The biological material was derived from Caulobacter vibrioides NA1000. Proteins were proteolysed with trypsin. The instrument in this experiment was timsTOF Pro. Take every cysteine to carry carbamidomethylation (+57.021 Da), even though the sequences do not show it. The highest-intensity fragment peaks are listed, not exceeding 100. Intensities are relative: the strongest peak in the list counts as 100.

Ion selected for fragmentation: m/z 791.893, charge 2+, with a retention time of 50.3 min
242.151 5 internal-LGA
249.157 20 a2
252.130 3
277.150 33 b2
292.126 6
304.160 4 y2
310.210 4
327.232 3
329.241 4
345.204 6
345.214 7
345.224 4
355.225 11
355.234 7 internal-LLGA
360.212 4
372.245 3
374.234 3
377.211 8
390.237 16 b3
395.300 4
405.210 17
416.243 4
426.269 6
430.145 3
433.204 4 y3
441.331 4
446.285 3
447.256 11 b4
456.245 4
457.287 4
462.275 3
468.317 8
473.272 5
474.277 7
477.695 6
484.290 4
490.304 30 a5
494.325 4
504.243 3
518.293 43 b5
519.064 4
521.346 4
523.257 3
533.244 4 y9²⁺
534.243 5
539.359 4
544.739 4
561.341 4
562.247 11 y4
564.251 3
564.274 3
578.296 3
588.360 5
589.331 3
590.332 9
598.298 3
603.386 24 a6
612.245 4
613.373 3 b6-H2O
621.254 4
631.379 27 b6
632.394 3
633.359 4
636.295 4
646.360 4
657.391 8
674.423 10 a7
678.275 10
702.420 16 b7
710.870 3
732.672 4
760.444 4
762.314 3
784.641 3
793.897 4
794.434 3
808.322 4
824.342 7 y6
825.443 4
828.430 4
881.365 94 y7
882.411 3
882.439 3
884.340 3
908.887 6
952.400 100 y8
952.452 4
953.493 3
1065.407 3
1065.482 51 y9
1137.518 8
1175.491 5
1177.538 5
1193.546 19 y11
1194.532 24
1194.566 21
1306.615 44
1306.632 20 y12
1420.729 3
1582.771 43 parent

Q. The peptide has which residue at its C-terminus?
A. Arginine, i.e. R.

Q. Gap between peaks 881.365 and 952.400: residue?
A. Difference 71.035, in line with alanine (A) (residue mass 71.037).

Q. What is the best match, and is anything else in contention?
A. YLLGALAGFDEEER
Match probability: 99%

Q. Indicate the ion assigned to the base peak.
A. m/z 952.400 is assigned as y8, that is, the last 8 residues (AGFDEEER), charge 1+.

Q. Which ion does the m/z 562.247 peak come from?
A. The peak at m/z 562.247 is y4: the last 4 residues (EEER), charge 1+.